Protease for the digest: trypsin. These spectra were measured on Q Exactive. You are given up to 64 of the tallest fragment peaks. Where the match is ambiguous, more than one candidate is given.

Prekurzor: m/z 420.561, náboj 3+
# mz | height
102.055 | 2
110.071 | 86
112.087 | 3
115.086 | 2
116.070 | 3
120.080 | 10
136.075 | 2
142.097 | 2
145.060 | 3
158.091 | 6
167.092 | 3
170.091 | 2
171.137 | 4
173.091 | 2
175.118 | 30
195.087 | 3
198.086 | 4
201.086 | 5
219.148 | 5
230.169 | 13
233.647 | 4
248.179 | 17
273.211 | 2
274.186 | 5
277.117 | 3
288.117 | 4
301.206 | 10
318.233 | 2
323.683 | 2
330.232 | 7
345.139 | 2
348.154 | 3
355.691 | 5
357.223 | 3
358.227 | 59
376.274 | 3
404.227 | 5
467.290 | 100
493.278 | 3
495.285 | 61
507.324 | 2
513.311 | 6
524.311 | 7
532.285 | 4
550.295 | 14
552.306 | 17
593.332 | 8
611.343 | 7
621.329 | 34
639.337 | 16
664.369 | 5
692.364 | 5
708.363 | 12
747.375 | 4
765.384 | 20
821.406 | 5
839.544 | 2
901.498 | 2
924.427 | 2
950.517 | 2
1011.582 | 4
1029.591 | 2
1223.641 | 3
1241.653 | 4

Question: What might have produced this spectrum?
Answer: [TMT6plex]-AGHGSAEFVR - near certain, 99%

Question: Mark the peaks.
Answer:
102.06,immonium E
110.07,immonium H
112.09,immonium R-NH3
120.08,immonium F
145.06,internal-GS
158.09,y1-NH3
167.09,internal-GH-CO
173.09,internal-AE-CO
175.12,y1
195.09,internal-GH
201.09,internal-AE
230.17,whole tag
273.21,a1
274.19,y2
277.12,internal-EF
288.12,internal-SAE
301.21,b1
330.23,a2
345.14,internal-GSAE
348.15,internal-AEF
355.69,b6++
358.23,b2
404.23,y3-NH3
467.29,a3
495.29,b3
524.31,a4
532.29,y4-H2O
550.30,y4
552.31,b4
611.34,a5
621.33,y5
639.34,b5
692.36,b6-H2O
708.36,y6
747.38,y7-H2O
765.38,y7
821.41,b7-H2O

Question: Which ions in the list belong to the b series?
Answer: b1, b2, b3, b4, b5 and b6.